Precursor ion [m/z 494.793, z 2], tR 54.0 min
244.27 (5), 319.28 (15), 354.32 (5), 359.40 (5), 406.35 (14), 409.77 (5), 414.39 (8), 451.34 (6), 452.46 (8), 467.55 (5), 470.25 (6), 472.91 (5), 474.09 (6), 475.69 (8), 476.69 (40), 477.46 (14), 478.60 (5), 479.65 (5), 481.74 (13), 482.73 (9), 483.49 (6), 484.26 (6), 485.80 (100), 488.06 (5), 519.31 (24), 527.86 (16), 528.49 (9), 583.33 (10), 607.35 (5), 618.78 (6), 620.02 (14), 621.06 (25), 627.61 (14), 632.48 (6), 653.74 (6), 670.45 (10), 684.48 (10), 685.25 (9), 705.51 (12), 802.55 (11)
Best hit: GIISVLSGSR, firm
Modifications: none; Calculated monoisotopic mass: 987.5713 Da; Share of listed intensity explained: 42%; Observed mass: 987.571 Da
Peak identities:
y3 +GSR 319.28
y4 +S 406.35
y5 +L 519.31
y7 +SV 705.51
b5 470.25
b6 +L 583.33
b7 +S 670.45
y2-H2O 244.27
b5-H2O 452.46
parent-H2O++ 485.80

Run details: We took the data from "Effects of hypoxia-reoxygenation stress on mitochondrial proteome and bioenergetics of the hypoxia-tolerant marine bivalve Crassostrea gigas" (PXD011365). Biological source: Magallana gigas. Protease for the digest: trypsin. Fragmented by CID. Fragment masses are of low resolution, good to about 0.5 m/z.